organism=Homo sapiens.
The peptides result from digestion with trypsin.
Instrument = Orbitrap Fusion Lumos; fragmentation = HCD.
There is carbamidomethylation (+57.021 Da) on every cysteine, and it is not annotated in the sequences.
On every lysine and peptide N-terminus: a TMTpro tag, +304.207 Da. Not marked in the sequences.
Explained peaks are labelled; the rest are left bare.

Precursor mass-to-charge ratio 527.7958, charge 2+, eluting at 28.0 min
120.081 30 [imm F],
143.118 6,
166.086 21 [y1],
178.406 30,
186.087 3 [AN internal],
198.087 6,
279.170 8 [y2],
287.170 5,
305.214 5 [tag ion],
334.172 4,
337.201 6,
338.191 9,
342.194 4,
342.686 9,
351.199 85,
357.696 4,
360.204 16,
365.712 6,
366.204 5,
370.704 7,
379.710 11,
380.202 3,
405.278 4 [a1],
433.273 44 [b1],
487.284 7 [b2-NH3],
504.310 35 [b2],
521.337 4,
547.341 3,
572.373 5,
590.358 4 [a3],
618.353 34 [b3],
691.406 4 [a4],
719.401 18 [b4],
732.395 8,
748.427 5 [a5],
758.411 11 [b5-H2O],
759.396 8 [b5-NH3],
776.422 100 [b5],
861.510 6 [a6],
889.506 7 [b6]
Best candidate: QANTGLF
Chance of being right: 0.99
Other candidates: none close
Mods: only the fixed ones
Chemical formula: C41[13C]7H76N10[15N]2O14
Precursor mass error: -0.9 ppm
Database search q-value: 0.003
Taxon: Homo sapiens
Neutral mass: 1053.577 Da
Termini: one end was not made by the enzyme